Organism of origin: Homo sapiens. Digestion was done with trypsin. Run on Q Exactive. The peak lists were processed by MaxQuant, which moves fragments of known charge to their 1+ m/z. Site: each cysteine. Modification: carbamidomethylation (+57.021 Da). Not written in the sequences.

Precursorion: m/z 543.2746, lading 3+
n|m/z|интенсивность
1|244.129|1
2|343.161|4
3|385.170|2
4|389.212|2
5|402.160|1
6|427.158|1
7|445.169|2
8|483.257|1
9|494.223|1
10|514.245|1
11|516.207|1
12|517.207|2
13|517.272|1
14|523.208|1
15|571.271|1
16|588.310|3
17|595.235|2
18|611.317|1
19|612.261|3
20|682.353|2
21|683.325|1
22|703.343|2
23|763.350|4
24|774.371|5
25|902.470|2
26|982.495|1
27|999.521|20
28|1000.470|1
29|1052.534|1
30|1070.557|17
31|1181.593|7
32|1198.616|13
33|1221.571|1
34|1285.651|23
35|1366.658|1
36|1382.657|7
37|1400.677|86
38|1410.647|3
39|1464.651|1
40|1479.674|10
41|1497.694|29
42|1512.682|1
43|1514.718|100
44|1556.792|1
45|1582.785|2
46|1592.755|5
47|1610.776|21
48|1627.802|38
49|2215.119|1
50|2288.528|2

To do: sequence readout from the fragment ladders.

With m/z 543.2746 and charge 3+, the precursor has a neutral mass of 1626.802 Da.

With water plus a proton (19.018) as the starting point, the y ladder from the C-terminus reads:
y? 389.212: +370.194 = residues left unassigned
y? 517.272: +128.060 = Q
y? 588.310: +71.038 = A
y? 703.343: +115.033 = D
y? 774.371: +71.028 = A
y? 902.470: +128.099 = K
y? 999.521: +97.051 = P
y? 1070.557: +71.036 = A
y? 1198.616: +128.059 = Q
y? 1285.651: +87.035 = S
y? 1400.677: +115.026 = D
y? 1514.718: +114.041 = N
Subtracting the last y ion from MH+: 113.09 = L/I

These singly charged ions give only part of the sequence: LNDSQAPKADAQ<gap 370.194>. L = Leu or Ile.

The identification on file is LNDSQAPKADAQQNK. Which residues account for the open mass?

370.194 = QNK (calculated 370.196)
Total: 1626.796 Da calculated, 1626.802 Da from the precursor.

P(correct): 99%
Fragment annotation: y2-17 at 244.129, b3 at 343.161, y3 at 389.212, internal DSQA at 402.160, internal NDSQ at 445.169, internal PKADA at 483.257, y4 at 517.272, y5 at 588.310, internal PKADAQ at 611.317, b6-17 at 612.261, y6 at 703.343, y7 at 774.371, y8 at 902.470, y9-17 at 982.495, y9 at 999.521, y10 at 1070.557, y11-17 at 1181.593, y11 at 1198.616, y12 at 1285.651, y13-18 at 1382.657, y13 at 1400.677, y14-17 at 1497.694, y14 at 1514.718, parent at 1627.802